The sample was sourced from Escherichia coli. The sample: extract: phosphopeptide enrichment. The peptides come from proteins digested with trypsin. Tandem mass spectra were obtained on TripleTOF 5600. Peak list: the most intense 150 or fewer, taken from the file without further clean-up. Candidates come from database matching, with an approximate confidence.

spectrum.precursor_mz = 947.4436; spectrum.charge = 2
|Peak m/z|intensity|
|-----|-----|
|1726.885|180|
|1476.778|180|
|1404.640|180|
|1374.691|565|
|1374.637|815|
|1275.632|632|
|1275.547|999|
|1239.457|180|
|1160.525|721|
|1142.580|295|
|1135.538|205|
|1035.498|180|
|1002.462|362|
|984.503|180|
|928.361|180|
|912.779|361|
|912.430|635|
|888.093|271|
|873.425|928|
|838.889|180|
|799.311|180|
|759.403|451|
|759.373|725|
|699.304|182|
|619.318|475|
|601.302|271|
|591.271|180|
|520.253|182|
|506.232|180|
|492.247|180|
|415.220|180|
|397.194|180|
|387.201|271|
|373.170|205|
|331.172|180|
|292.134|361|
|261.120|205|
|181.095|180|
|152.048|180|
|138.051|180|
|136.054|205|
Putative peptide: DLSGFVDGTENPAGEETR - 0.90
Elemental formula: C78H120N22O33; Share of listed intensity explained: 49%; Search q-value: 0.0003
Explained peaks:
ion	m/z
y12	1275.547
y8	873.425
y13	1374.637
y7	759.373
y11	1160.525
b6	619.318
y9	1002.462
int SGF	292.134
y3-H2O	387.201
b6-H2O	601.302
b4	373.170
b5	520.253
a5	492.247
y5	591.271